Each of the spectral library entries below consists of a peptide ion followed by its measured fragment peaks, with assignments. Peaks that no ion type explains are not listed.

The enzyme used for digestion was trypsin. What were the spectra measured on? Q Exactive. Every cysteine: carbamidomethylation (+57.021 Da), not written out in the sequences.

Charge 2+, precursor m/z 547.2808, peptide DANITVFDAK
<peaks>
  907.488,13 "y8+"
  890.459,10 "y8-NH3+"
  793.448,23 "y7+"
  680.362,100 "y6+"
  579.314,38 "y5+"
  480.245,55 "y4+"
  463.218,10 "y4-NH3+"
  362.171,9 "internal VFD"
  334.141,5 "internal FDA"
  333.177,25 "y3+"
  315.167,6 "y3-H2O+"
  301.115,38 "b3+"
  283.104,8 "b3-H2O+"
  273.119,7 "a3+"
  263.103,9 "internal FD"
  218.150,47 "y2+"
  201.124,22 "y2-NH3+"
  200.140,35 "y2-H2O+"
  187.071,41 "b2+"
  159.077,64 "a2+"
  147.113,23 "y1+"
  130.087,12 "y1-NH3+"
  129.103,41 "y1-H2O+"
  120.081,53 "imm. F"
  88.040,19 "a1+"
  87.056,50 "imm. N"
  86.097,69 "imm. L/I"
  84.081,28 "imm. K-NH3"
</peaks>
Probability: 0.99

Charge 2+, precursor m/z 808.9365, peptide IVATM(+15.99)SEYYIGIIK
<peaks>
  543.386,19 "y5+"
  430.305,18 "y4+"
  320.126,11 "internal ATM(+15.99)"
  284.197,11 "b3+"
  260.197,35 "y2+"
  227.176,28 "internal II"
  213.160,82 "b2+"
  199.180,22 "internal II-CO"
  185.165,100 "a2+"
  171.113,14 "internal VA"
  147.113,42 "y1+"
  136.076,52 "imm. Y"
  130.087,13 "y1-NH3+"
  129.103,40 "y1-H2O+"
</peaks>
Probability: 0.99